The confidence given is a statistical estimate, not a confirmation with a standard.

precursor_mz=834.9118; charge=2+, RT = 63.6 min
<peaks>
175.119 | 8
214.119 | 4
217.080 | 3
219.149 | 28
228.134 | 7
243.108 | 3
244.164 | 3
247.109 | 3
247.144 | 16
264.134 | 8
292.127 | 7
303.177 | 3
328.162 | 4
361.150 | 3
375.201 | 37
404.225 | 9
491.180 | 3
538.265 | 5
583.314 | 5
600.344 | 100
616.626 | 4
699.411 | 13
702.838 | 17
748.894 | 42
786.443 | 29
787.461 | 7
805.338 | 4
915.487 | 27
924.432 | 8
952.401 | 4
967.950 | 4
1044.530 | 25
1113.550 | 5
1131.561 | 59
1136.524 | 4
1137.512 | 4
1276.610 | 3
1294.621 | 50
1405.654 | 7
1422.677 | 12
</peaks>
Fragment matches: 175.12 (y1 +R); 303.18 (y2 +Q); 404.23 (y3 +T); 600.34 (y5 +PV); 699.41 (y6 +V); 786.44 (y7 +S); 915.49 (y8 +E); 1044.53 (y9 +E); 1131.56 (y10 +S); 1294.62 (y11 +Y); 1422.68 (y12 +Q); 247.14 (b2 +FV); 375.20 (b3 +Q); 538.27 (b4 +Y); 583.31 (y5-NH3); 1113.55 (y10-H2O); 1276.61 (y11-H2O); 1405.65 (y12-NH3); 702.84 (y12-H2O++); 952.40 (b8-H2O); 219.15 (a2); 217.08 (internal SE); 228.13 (internal VQ); 264.13 (internal QY-CO); 292.13 (internal QY)
Best candidate: FVQYSEESVPVTQR
Certainty: 0.99
Calculated monoisotopic mass: 1667.8155 Da | Precursor error: -3.9 ppm | Share of listed intensity explained: 83% | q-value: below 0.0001 | Observed mass: 1667.809 Da | Stretches of unproven order: F1-V2, P10-V11

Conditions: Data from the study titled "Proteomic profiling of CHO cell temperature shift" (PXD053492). Sample species: Cricetulus griseus. Recorded for this sample: strain: CHO-K1 (monoclonal antibody producing); material: cells; medium: SFM-II; treatment: temperature shift to 31 °C. The protein sample was treated with trypsin for digestion. The instrument was Orbitrap Eclipse, and the fragmentation method was HCD.